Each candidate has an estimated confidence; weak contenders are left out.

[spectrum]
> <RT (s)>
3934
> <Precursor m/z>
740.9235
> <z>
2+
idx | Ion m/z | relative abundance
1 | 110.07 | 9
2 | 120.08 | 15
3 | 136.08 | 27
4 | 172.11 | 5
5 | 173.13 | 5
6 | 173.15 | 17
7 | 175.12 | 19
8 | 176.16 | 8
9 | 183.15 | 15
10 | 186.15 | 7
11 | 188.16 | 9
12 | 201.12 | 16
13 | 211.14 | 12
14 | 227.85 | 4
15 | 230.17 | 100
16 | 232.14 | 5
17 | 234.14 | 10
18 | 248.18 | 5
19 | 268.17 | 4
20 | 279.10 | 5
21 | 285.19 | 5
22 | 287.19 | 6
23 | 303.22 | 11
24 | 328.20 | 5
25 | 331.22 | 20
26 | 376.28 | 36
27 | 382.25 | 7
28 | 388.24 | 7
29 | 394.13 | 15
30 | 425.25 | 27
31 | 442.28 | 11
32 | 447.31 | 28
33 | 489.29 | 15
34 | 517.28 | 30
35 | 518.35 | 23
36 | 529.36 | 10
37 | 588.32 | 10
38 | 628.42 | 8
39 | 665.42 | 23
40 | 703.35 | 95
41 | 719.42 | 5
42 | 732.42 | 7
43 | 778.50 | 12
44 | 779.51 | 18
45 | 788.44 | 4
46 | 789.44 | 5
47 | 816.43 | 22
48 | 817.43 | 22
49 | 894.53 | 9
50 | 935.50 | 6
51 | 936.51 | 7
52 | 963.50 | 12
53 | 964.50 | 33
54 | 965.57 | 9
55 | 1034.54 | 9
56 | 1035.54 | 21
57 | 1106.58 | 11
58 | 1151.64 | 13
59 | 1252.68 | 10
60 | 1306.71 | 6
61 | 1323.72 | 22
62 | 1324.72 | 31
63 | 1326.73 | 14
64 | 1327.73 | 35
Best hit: (tmt)-TGEADIFAAK(tmt), probability 0.99
Modified residues: a TMT 6/10/11-plex tag on the N-terminus and a TMT 6/10/11-plex tag on K10; Monoisotopic mass: 1479.8339 Da; Precursor mass error: -1.0 ppm; Intensity explained: 49%; Protein's organism: Drosophila melanogaster; Order not shown by the fragments: none
Matched peaks:
* 230.17 = intact tag
* 703.35 = b5
* 376.28 = y1
* 517.28 = b3
* 447.31 = y2
* 518.35 = y3
* 665.42 = y4
* 817.43 = b6+i
* 816.43 = b6
* 331.22 = b1
* 489.29 = a3
* 120.08 = F immonium
* 778.50 = y5
* 963.50 = b7
* 303.22 = a1
* 588.32 = b4
* 1034.54 = b8
* 388.24 = b2
* 936.51 = a7+i
* 935.50 = a7
* 788.44 = a6

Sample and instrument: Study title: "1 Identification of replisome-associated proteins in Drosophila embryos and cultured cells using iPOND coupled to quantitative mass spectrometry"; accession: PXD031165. Sample organism: Drosophila melanogaster. Recorded for this sample: extract: iPOND streptavidin pull-down of EdU-labelled nascent chromatin; multiplexed conditions: EdU pulse and thymidine chase replicates. Protease: trypsin. Fragmentation | HCD.